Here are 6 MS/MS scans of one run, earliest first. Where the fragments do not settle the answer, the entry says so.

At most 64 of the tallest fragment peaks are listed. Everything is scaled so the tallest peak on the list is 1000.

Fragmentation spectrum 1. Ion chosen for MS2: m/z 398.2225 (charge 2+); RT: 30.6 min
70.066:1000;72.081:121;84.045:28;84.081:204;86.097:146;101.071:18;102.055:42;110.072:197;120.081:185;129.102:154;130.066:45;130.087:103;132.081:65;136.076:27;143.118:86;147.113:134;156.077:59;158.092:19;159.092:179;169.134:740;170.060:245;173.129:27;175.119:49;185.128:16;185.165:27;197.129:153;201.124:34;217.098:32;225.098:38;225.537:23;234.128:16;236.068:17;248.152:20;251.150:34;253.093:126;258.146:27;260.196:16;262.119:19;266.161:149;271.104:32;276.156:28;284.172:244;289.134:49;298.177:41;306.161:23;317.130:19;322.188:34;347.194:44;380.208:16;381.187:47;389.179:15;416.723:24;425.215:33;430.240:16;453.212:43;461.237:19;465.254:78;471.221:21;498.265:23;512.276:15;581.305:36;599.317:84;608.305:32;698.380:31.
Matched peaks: 147.113 -> y1 +K, 284.172 -> y2 +H, 498.265 -> y4 +VD, 599.317 -> y5 +T, 698.380 -> y6 +V, 197.129 -> b2 +PV, 298.177 -> b3 +T, 512.276 -> b5 +VD, 129.102 -> y1-H2O, 130.087 -> y1-NH3, 266.161 -> y2-H2O, 381.187 -> y3-H2O, 581.305 -> y5-H2O, 169.134 -> a2, 173.129 -> VT-CO internal, 201.124 -> VT internal, 225.098 -> DH-CO internal, 253.093 -> DH internal, 453.212 -> TVDH internal, 70.066 -> imm P, 72.081 -> imm V, 84.081 -> imm K-NH3, 110.072 -> imm H
Proposed peptide: PVTVDHK
Assignment confidence: probable, 95%
Precursor mass error: +2.3 ppm; Share of listed intensity explained: 66%; Peptide ends: one end was not made by the enzyme

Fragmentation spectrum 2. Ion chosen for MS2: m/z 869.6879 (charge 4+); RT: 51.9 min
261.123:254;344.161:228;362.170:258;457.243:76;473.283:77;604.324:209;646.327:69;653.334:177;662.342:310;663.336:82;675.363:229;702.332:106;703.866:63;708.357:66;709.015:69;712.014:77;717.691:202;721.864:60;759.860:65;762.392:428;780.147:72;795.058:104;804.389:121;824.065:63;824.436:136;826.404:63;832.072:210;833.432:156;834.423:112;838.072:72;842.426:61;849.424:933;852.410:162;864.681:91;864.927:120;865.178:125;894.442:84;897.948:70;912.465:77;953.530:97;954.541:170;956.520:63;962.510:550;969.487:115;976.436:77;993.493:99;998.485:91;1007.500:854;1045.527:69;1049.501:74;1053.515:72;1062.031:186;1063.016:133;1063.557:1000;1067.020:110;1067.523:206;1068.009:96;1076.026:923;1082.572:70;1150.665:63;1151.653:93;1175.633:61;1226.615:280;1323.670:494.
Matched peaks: 473.283 -> y4, 604.324 -> y5 +M, 675.363 -> y6 +A, 762.392 -> y7 +S, 849.424 -> y8 +S, 962.510 -> y9 +L, 1063.557 -> y10 +T, 1226.615 -> y11 +Y, 1323.670 -> y12 +P, 662.342 -> y12²⁺, 833.432 -> y22³⁺, 976.436 -> b8, 759.860 -> b12²⁺, 894.442 -> b15²⁺ +VLG, 1007.500 -> b17²⁺ +PE, 1076.026 -> b18²⁺ +H, 717.691 -> b18³⁺, 804.389 -> b20³⁺ +PY, 838.072 -> b21³⁺ +T, 1045.527 -> y10-H2O, 653.334 -> y12-H2O²⁺, 721.864 -> y13-H2O²⁺, 969.487 -> y18-H2O²⁺, 998.485 -> b17-H2O²⁺, 1067.020 -> b18-H2O²⁺, 1067.523 -> b18-NH3²⁺, 864.681 -> precursor-H2O⁴⁺, 864.927 -> precursor-NH3⁴⁺, 261.123 -> PY internal, 362.170 -> VFD internal, 865.178 -> precursor-NH3⁴⁺ M+1
Proposed peptide: EIDQEVFDRRTEVLGPEHPYTLSSAMNLAR isolated at M+2
Assignment confidence: probable, 90%
Share of listed intensity explained: 73%

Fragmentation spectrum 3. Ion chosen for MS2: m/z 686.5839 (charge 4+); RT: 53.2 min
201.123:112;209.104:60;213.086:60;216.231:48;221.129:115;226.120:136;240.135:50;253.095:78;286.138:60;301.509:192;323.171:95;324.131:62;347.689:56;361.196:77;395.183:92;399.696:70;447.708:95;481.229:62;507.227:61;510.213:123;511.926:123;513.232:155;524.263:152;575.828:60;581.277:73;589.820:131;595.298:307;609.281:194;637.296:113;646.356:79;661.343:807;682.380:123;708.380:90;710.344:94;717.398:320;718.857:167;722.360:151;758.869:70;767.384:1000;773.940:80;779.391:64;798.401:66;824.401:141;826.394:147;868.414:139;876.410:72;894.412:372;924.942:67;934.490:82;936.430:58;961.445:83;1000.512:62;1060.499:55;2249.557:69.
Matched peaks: 361.196 -> y2 +WR, 524.263 -> y3 +Y, 595.298 -> y4 +A, 708.380 -> y5 +L, 661.343 -> y11²⁺, 718.857 -> y12²⁺ +D, 767.384 -> y13²⁺ +P, 511.926 -> y13³⁺, 868.414 -> y15²⁺ +SD, 924.942 -> y16²⁺ +L, 395.183 -> b3 +WAH, 510.213 -> b4 +D, 609.281 -> b5 +V, 722.360 -> b6 +L, 779.391 -> b7 +G, 894.412 -> b8 +D, 447.708 -> b8²⁺, 507.227 -> y3-NH3, 710.344 -> y12-NH3²⁺, 758.869 -> y13-NH3²⁺, 876.410 -> b8-H2O, 201.123 -> LS internal, 209.104 -> AH internal, 213.086 -> DP internal, 253.095 -> HD internal, 286.138 -> LGD internal, 324.131 -> AHD internal
Proposed peptide: WAHDVLGDLSDPDSRGGQQLAYWR isolated at M+1
Assignment confidence: secure, 99%
Share of listed intensity explained: 64%

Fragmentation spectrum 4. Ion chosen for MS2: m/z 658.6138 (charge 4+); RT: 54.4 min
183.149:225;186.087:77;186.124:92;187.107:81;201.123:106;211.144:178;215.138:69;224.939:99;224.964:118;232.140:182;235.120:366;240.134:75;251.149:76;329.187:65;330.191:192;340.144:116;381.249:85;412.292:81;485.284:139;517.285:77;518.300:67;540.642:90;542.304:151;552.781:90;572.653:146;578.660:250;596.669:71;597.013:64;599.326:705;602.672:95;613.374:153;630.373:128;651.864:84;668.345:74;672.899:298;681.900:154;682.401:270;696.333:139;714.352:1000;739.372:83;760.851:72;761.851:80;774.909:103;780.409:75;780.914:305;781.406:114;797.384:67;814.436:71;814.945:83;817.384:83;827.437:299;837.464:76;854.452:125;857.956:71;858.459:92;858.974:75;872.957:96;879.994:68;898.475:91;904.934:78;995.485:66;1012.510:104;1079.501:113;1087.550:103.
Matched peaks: 485.284 -> y5, 542.304 -> y6 +G, 599.326 -> y7 +G, 714.352 -> y8 +N[+0.9840], 827.437 -> y9 +L, 898.475 -> y10 +A, 1012.510 -> y11 +N, 235.120 -> b2 +HP, 518.300 -> b5 +LLG, 613.374 -> b11²⁺, 681.900 -> b12²⁺ +H, 540.642 -> b14³⁺ +WA, 578.660 -> b15³⁺ +N, 995.485 -> y11-NH3, 330.191 -> b3-H2O, 672.899 -> b12-H2O²⁺, 858.974 -> b15-NH3²⁺, 183.149 -> PL-CO internal, 186.087 -> AN internal, 211.144 -> PL internal, 240.134 -> PAA internal, 381.249 -> PLLG internal
Proposed peptide: HPLLGIPLRVEHWANALN[+0.9840]GGPAAAR
Assignment confidence: probable, 90%
Precursor mass error: +2.6 ppm; Share of listed intensity explained: 53%

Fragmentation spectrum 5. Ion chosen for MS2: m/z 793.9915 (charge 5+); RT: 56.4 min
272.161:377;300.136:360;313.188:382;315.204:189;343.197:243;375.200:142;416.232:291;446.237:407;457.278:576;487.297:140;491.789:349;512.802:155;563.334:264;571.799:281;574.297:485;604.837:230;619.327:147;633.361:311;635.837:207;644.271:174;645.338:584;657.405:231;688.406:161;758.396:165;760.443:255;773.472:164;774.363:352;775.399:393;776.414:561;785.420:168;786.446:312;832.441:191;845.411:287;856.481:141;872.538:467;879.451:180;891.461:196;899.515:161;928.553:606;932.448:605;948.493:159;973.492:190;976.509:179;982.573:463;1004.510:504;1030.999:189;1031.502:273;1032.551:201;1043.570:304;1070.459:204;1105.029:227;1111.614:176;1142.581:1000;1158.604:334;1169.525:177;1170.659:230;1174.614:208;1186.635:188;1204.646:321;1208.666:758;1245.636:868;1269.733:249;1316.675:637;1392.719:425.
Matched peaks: -
Proposed peptide: not identified

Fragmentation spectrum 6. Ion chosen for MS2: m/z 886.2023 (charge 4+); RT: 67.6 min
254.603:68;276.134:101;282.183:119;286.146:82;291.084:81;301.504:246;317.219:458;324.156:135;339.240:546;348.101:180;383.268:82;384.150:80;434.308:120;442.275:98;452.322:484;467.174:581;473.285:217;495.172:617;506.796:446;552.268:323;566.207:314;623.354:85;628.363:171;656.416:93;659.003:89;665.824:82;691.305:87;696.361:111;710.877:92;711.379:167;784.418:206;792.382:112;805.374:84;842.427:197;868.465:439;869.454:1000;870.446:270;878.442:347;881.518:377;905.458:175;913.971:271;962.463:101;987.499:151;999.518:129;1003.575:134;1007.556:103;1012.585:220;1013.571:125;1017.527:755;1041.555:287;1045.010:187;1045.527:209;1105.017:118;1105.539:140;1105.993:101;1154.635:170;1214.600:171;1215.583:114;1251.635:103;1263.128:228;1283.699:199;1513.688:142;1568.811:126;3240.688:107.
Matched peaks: 317.219 -> y3 +GLK, 628.363 -> y6 +PVD, 442.275 -> y8²⁺ +RV, 1012.585 -> y9 +E, 506.796 -> y9²⁺, 1283.699 -> y12 +GVD, 710.877 -> y13²⁺ +H, 784.418 -> y14²⁺ +F, 878.442 -> y16²⁺ +GM, 913.971 -> y17²⁺ +A, 987.499 -> y18²⁺ +F, 1045.010 -> y19²⁺ +D, 1214.600 -> y22²⁺ +PEL, 1263.128 -> y23²⁺ +P, 842.427 -> y23³⁺, 291.084 -> b2 +C[+39.9949]F, 348.101 -> b3 +G, 495.172 -> b4 +F, 566.207 -> b5 +A, 1017.527 -> b9, 1568.811 -> b14, 869.454 -> y16-H2O²⁺, 905.458 -> y17-NH3²⁺, 999.518 -> b9-H2O, 467.174 -> a4, 276.134 -> GFA internal, 282.183 -> APL internal, 324.156 -> PPE internal, 339.240 -> PLK internal, 452.322 -> PLKL internal, 552.268 -> PPELD internal
Proposed peptide: C[+39.9949]FGFAPLKLPPELDFAGMFHGVDERVPVDGLK
Assignment confidence: favoured, 75%
Other possibilities: something unlisted (outside chance, 25%)

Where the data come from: Origin (species): Streptomyces peucetius subsp. caesius. The enzyme used for digestion was trypsin. Acquisition details: instrument Q Exactive HF, fragmentation HCD.